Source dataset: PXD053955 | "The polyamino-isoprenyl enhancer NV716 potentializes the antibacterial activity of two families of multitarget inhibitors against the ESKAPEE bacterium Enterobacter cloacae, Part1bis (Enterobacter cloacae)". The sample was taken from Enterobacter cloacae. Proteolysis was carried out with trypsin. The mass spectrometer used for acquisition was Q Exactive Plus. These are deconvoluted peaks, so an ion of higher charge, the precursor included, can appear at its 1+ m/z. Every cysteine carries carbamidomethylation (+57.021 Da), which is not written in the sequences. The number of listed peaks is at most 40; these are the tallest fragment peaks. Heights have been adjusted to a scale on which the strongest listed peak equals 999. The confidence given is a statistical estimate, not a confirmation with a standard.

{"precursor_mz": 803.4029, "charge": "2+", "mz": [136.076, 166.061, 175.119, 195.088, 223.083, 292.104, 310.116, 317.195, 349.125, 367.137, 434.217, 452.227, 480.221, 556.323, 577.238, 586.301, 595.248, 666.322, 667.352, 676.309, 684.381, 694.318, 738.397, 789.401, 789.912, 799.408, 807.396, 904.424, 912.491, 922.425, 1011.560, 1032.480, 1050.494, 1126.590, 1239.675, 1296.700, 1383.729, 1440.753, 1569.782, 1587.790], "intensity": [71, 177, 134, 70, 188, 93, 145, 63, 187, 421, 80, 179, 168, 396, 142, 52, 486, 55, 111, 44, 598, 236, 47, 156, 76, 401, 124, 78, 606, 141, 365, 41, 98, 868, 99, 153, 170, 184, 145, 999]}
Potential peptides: {"[Formyl]-HGSGIDVIDQPAAAAR": "probable"}
Chemical formula: C67H108N22O24
Calculated mass: 1604.7907 Da
Mass error: +0.4 ppm
Matched intensity: 82%
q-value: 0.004
Protein's organism: Enterobacter cloacae
Peak labels:
m/z 166.061: b1
m/z 175.119: y1
m/z 195.088: a2
m/z 223.083: b2
m/z 292.104: b3-H2O
m/z 310.116: b3
m/z 317.195: y3
m/z 349.125: b4-H2O
m/z 367.137: b4
m/z 452.227: a5
m/z 480.221: b5
m/z 556.323: y6
m/z 577.238: b6-H2O
m/z 595.248: b6
m/z 666.322: a7
m/z 667.352: y7-NH3
m/z 676.309: b7-H2O
m/z 684.381: y7
m/z 694.318: b7
m/z 799.408: y8
m/z 807.396: b8
m/z 904.424: b9-H2O
m/z 912.491: y9
m/z 922.425: b9
m/z 1011.560: y10
m/z 1032.480: b10-H2O
m/z 1050.494: b10
m/z 1126.590: y11
m/z 1239.675: y12
m/z 1296.700: y13
m/z 1383.729: y14
m/z 1440.753: y15